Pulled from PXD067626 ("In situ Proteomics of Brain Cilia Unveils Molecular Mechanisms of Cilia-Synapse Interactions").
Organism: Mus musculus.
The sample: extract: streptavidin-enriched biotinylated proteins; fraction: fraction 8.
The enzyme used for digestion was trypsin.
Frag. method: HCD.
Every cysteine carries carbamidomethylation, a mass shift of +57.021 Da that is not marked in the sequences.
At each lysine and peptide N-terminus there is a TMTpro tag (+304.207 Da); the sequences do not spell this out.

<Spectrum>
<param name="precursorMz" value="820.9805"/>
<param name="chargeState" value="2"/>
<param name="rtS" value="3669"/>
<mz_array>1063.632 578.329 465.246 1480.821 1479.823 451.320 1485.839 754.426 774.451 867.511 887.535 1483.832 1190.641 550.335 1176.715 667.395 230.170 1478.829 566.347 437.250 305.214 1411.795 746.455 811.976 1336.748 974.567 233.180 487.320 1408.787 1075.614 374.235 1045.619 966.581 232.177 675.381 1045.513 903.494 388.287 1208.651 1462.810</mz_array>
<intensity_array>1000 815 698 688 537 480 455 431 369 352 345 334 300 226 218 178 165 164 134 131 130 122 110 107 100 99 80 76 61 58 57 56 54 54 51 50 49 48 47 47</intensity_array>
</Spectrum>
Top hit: CLPVLSTDK (0.99)
PTMs: only the fixed ones | Elemental formula: C60[13C]14H127N13[15N]4O21S | Calculated mass: 1639.9464 Da | Intensity explained: 67% | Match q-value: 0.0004 | Protein: COP9 signalosome complex subunit 6 (Cops6, O88545) | Position in protein: 263-271 | Taxon: Mus musculus | Specificity: one end was not made by the enzyme | Residues whose order the peaks leave open: none
Annotation: y7 = 1063.632 | b2 = 578.329 | b1 = 465.246 | y1 = 451.320 | y4 = 754.426 | b4 = 774.451 | y5 = 867.511 | b5 = 887.535 | b8 = 1190.641 | a2 = 550.335 | y8 = 1176.715 | y3 = 667.395 | y2 = 566.347 | a1 = 437.250 | intact tag = 305.214 | a4 = 746.455 | precursor-H2O(2+) = 811.976 | b6 = 974.567 | b7 = 1075.614 | y7-H2O = 1045.619 | y6 = 966.581 | b3 = 675.381